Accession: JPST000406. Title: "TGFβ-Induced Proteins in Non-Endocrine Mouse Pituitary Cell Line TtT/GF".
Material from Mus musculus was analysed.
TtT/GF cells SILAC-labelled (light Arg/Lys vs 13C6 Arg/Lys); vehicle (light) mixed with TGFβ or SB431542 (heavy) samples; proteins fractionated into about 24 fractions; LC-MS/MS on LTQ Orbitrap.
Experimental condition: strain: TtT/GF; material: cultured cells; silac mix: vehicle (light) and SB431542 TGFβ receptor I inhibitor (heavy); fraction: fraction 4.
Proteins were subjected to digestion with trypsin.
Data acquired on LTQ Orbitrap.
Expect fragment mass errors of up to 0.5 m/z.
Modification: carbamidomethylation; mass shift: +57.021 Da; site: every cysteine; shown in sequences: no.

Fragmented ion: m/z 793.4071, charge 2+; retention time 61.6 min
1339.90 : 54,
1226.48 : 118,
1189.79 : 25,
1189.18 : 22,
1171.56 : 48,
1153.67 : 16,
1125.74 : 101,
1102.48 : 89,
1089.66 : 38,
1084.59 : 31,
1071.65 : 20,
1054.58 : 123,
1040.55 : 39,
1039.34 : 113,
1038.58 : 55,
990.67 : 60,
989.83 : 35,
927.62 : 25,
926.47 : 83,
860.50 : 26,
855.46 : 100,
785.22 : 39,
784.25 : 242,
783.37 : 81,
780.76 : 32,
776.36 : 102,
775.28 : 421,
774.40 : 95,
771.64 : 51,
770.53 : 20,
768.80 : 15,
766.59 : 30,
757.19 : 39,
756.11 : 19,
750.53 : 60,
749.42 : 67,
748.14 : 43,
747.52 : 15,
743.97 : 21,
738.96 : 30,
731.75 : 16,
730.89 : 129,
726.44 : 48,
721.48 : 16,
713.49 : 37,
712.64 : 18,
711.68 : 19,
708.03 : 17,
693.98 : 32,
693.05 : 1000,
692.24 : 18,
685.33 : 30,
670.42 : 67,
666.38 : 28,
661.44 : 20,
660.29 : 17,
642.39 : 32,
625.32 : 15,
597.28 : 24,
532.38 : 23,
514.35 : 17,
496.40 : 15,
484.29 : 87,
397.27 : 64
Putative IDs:
1) VFLTAQAEELSSYK	99%
Elemental formula: C72H112N16O24
Calculated mass: 1584.8035 Da
Precursor error: -2.5 ppm
Intensity explained: 30%
Bonds covered: 11 of 13
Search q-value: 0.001
Organism: Mus musculus
Measured neutral mass: 1584.800 Da
Order taken from the database: S12-K14
Fragment ions:
y3 397.27
y4 484.29
y5 597.28
y6 726.44
y7 855.46
y8 926.47
y9 1054.58
y10 1125.74
y11 1226.48
y12^2 670.42
y13^2 743.97
b5 532.38
b8 860.50
b11 1189.79
b5-18 514.35
b6-18 642.39
b7-18 713.49
b10-18 1084.59
b11-18 1171.56
precursor-18^2 784.25
y8 isotope 927.62